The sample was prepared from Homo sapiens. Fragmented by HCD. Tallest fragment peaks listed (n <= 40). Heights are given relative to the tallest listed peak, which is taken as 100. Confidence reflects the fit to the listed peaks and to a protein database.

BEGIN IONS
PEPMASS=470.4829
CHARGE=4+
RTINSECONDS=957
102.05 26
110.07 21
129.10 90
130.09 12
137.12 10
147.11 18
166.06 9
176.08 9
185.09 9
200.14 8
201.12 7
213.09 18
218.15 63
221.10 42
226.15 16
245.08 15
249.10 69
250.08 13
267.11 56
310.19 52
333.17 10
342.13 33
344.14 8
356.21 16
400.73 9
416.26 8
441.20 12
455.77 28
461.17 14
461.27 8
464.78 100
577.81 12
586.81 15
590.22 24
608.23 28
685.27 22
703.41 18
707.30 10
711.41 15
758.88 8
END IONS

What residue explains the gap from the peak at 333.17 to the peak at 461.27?
They sit 128.10 apart, and that matches lysine (K) (residue mass 128.09).

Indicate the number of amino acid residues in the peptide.
It contains 16 residues.

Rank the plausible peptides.
EHPDEVEDPKNKKDAK, near certain

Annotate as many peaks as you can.
ion	m/z
y(1) +K	147.11
y(2) +A	218.15
y(3) +D	333.17
y(4) +K	461.27
y(6) +NK	703.41
y(7)++ +K	416.26
y(8)++ +P	464.78
y(8)+++	310.19
y(10)++ +ED	586.81
b(2) +EH	267.11
b(5) +PDE	608.23
b(6) +V	707.30
y(1)-H2O	129.10
y(1)-NH3	130.09
y(2)-H2O	200.14
y(2)-NH3	201.12
y(8)-H2O++	455.77
y(10)-H2O++	577.81
b(2)-H2O	249.10
b(4)-H2O	461.17
b(5)-H2O	590.22
a(1)	102.05
int(PD-CO)	185.09
int(PD)	213.09
int(PK)	226.15
int(DE)	245.08
int(PDE)	342.13
int(DEV)	344.14
int(PDEV)	441.20
int(PDEVED)	685.27
int(PKNKKD)	711.41
immonium H	110.07